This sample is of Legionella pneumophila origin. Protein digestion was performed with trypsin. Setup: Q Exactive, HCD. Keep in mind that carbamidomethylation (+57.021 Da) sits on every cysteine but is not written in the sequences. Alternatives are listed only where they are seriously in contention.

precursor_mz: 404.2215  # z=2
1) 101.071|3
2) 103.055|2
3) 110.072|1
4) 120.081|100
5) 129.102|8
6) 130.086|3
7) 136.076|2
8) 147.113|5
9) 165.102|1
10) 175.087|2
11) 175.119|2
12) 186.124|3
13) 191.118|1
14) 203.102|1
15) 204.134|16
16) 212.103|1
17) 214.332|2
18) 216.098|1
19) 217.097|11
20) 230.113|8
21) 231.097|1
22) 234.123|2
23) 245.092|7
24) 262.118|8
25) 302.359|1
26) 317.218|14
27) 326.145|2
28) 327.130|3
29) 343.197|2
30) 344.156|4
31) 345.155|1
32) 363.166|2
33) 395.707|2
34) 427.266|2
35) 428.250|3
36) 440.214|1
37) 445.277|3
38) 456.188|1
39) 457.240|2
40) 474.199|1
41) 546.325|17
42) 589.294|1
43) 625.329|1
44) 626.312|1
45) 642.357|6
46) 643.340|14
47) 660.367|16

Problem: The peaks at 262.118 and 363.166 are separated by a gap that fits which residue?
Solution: gap=101.048; residue=threonine (T); residue mass=101.048

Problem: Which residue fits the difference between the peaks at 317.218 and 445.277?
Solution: Subtraction gives 128.059, which matches the residue mass of glutamine (Q) (128.059).

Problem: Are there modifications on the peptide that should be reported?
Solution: Nope.

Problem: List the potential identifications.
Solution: FNTQIGK
Match confidence: almost certain

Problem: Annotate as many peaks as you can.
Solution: 101.071 imm. Q, 120.081 imm. F, 129.102 y1-H2O, 130.086 y1-NH3, 147.113 y1, 186.124 y2-H2O, 204.134 y2, 212.103 int TQ-H2O, 216.098 int NT, 230.113 int TQ, 234.123 a2, 245.092 b2-NH3, 262.118 b2, 317.218 y3, 326.145 int NTQ-H2O, 343.197 int TQI, 344.156 int NTQ, 345.155 b3-H2O, 363.166 b3, 395.707 p-NH3^2, 427.266 y4-H2O, 428.250 y4-NH3, 445.277 y4, 457.240 int NTQI, 474.199 b4-NH3, 546.325 y5, 642.357 y6-H2O, 643.340 y6-NH3, 660.367 y6

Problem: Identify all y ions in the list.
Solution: y1, y2, y3, y4, y5 and y6.

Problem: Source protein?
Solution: CDP-diacylglycerol--serine O-phosphatidyltransferase (pssA, A0A2S6F5Z3), residues 119 to 125.

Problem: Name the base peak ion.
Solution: m/z 120.081 is imm. F: the immonium ion of phenylalanine.